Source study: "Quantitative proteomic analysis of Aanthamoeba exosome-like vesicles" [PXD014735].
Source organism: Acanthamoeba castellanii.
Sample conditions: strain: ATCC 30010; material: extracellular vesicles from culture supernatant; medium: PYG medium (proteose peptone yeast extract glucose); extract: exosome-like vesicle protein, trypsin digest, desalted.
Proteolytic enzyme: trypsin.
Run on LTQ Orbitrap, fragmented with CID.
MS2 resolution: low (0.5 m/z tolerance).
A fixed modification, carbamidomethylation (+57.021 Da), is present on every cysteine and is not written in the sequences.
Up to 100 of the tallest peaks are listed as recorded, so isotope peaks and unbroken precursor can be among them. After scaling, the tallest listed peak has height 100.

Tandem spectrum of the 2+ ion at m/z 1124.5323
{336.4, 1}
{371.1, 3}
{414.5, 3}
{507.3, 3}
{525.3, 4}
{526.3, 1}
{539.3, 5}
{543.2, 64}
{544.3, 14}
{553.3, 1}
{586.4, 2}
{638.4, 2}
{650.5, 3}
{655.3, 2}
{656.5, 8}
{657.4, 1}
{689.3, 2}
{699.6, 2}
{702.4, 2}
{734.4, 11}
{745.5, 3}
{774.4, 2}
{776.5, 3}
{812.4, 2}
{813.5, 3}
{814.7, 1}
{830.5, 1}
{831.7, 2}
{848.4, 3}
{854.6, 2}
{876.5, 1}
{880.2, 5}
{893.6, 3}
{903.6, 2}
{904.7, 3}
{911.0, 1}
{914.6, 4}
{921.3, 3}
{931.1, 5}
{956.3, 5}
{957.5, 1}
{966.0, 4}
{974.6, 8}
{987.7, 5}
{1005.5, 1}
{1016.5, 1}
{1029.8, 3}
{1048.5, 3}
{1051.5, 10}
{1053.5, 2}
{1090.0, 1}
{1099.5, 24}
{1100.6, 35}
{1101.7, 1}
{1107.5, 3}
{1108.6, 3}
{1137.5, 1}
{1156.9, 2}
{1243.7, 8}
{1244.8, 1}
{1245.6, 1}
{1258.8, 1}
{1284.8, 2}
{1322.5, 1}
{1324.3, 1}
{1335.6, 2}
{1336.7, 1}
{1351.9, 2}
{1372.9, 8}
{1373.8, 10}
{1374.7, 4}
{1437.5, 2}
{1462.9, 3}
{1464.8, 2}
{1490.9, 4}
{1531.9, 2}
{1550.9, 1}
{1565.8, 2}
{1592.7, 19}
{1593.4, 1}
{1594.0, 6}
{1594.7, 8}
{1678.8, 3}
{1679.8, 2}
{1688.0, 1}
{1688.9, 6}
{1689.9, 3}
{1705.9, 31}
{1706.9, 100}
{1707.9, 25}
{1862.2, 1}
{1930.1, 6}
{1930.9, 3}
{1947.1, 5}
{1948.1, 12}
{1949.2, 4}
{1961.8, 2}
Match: SRPTQELTWGSEGYLPGSPGE - 0.99
Theoretical neutral mass: 2247.0444 Da; Share of listed intensity explained: 36%; Bonds covered: 10 of 20; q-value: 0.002; Observed mass: 2247.050 Da; Termini: one end was not made by the enzyme; Residues whose order the peaks leave open: S1-Q5, G10-S11, G13-Y14, P16-S18, P19-E21
Identified fragments:
ion	m/z
y6	543.2
y7	656.5
y9	876.5
y13	1335.6
y16	1678.8
b6	699.6
b7	812.4
b9	1099.5
b11	1243.7
b14	1592.7
b15	1705.9
b18	1947.1
y4-H2O	371.1
y6-H2O	525.3
y7-H2O	638.4
b15-NH3	1688.9
b18-NH3	1930.1
y6-H2O M+1	526.3
y6 M+1	544.3
y7 M+1	657.4
b11 M+1	1244.8
y13 M+1	1336.7
y16 M+1	1679.8
b15-NH3 M+1	1689.9